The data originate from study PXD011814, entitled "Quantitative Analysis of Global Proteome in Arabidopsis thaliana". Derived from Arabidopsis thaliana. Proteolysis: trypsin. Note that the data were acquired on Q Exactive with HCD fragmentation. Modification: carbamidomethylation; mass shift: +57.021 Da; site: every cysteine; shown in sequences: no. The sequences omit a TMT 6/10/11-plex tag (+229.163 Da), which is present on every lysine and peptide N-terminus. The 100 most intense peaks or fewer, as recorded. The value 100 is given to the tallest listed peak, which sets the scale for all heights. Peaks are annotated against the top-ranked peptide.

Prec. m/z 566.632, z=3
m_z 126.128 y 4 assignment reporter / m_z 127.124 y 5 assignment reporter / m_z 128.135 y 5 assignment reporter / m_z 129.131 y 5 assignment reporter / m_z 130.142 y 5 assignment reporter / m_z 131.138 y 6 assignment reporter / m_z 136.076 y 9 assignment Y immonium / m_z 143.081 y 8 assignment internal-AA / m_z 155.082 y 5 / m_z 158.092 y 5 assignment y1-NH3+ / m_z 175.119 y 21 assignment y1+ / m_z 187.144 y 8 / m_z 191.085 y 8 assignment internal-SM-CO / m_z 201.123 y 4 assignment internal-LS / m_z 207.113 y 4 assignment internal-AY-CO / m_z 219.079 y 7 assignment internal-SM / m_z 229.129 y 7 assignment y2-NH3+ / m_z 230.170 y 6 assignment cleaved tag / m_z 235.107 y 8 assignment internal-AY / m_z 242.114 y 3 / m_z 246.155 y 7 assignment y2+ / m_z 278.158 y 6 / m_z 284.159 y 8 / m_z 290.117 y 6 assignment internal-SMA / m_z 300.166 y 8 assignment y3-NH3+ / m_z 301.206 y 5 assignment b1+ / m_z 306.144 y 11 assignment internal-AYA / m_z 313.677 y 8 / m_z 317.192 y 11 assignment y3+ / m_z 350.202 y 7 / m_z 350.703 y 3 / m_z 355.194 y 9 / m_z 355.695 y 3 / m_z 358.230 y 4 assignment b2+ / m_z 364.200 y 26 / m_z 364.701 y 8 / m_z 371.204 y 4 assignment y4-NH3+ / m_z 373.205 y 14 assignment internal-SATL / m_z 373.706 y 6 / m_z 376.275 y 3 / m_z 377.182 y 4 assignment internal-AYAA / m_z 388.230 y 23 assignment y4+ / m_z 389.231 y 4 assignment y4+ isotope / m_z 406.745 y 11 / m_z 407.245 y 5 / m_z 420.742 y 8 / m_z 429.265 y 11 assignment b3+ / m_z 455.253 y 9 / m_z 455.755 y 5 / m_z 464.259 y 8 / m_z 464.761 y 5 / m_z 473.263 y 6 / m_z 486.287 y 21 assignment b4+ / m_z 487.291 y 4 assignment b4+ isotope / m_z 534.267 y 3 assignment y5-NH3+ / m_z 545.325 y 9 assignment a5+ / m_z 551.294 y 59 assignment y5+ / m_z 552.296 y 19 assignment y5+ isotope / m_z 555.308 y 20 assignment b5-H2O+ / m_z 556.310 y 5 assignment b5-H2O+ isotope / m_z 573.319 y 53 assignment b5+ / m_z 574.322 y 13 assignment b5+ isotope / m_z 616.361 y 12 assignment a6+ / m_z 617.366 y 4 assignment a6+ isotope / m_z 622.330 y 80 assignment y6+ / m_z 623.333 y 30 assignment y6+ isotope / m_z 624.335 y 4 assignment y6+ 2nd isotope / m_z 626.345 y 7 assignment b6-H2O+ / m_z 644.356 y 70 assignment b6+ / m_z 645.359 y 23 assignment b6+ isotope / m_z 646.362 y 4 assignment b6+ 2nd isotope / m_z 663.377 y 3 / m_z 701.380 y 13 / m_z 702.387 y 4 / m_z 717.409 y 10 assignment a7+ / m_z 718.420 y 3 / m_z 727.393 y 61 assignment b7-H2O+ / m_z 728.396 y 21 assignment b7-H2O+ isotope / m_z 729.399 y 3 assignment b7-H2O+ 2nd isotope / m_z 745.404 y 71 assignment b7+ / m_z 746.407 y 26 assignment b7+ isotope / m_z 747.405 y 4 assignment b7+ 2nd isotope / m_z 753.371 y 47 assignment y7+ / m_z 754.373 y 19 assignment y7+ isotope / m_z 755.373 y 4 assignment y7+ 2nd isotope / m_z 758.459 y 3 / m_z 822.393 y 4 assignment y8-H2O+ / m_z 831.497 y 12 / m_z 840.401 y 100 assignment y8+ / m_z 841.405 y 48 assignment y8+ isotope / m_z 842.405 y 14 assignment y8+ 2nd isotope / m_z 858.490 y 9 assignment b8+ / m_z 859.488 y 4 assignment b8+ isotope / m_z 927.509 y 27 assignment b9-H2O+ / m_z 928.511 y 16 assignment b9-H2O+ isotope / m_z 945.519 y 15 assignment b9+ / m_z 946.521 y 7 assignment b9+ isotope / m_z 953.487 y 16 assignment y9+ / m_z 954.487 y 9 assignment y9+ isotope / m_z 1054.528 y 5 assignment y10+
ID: AGAGSATLSMAYAAAR (99%)
Modifications: only the fixed ones
Chemical formula: C69[13C]4H121N20[15N]O23S
Monoisotopic mass: 1696.8769 Da
Explained intensity: 86%
Cleavages seen: 15 of 15
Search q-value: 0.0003
Residues whose order the peaks leave open: none